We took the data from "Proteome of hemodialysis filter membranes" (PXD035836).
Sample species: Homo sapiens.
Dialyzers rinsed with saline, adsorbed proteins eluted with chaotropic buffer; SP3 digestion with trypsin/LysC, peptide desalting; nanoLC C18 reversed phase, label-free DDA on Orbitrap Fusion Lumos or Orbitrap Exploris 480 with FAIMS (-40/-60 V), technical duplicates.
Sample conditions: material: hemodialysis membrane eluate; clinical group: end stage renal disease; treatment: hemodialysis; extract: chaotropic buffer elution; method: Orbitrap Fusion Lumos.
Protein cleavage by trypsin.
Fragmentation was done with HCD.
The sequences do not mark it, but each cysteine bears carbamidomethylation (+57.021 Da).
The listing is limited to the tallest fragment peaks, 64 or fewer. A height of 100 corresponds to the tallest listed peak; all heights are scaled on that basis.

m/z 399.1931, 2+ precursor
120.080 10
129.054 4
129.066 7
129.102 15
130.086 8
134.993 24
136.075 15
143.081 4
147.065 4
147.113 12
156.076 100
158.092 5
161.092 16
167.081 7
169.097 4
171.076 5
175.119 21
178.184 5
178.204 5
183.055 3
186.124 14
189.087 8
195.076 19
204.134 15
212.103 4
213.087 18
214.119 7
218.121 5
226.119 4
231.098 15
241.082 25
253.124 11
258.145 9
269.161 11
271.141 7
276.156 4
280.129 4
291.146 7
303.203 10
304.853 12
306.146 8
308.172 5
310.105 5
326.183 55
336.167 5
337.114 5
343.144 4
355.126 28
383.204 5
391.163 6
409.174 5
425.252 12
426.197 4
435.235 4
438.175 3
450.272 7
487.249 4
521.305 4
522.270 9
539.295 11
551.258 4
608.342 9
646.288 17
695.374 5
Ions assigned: y1 (156.076); y3 (326.183); b3-H2O (355.126); b2-H2O (241.082); a2 (231.098); y4 (425.252); y2 (269.161); y5 (539.295); y5-NH3 (522.270); int(NVG) (271.141); y3-H2O (308.172)
Leading candidate: EENVGLH
Confidence in the match: 0.99
Elemental formula: C33H52N10O13 | Monoisotopic mass: 796.3715 Da | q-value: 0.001 | Termini: one end was not made by the enzyme | Order taken from the database: none